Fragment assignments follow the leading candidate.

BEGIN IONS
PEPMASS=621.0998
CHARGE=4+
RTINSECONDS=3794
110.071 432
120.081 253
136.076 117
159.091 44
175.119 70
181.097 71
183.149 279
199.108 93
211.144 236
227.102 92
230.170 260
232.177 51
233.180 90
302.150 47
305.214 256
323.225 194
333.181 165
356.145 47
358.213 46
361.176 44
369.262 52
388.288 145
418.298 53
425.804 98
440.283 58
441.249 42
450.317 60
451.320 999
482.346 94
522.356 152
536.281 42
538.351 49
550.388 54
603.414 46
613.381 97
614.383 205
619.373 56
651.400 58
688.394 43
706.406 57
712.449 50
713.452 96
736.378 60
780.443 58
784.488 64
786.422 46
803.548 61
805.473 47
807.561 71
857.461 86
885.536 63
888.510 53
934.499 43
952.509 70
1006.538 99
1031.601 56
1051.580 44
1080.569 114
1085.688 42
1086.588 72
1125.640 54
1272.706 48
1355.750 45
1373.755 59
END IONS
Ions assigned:
y1 +K(+304.21)	451.320
y2 +A	522.356
y3 +E	651.400
y4 +E	780.443
y6 +PE	1006.538
b3 +K(+304.21)GE	619.373
b4 +S	706.406
b5 +V	805.473
b6 +M(+15.99)	952.509
b7 +V	1051.580
b4-H2O	688.394
b6-CH4SO	888.510
b6-H2O	934.499
internal-PEE	356.145
tag ion	305.214
Top candidate: K(+304.21)GESVM(+15.99)VLPTLPEEEAK(+304.21), probable, 90%; or (+304.21)-KGESVM(+15.99)VLPTLPEEEAK(+304.21), unlikely, 10%
Localization is not certain.
Mods: a TMTpro tag on K1, oxidation on M6 and a TMTpro tag on K17; Elemental formula: C97[13C]14H187N21[15N]4O35S; Calculated monoisotopic mass: 2480.3693 Da; Precursor error: +0.3 ppm; Intensity explained: 30%; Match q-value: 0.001; Protein match: Peroxiredoxin-6 (Prdx6, O35244); Neutral mass: 2480.370 Da; Residues the ladder does not order: K1-E3, L8-L11, P12-E13

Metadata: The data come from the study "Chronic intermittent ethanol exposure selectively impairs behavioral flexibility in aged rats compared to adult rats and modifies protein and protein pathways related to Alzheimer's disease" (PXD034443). Species: Rattus norvegicus. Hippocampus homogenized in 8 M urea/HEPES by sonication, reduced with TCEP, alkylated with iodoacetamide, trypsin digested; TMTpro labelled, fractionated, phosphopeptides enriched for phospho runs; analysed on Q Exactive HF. Sample conditions: material: hippocampus; time: young adult (8 weeks old at start); tmt mix: ethanol gavage and water gavage rats; fraction: 18. Digestion: trypsin. Mass spectrometer: Q Exactive HF.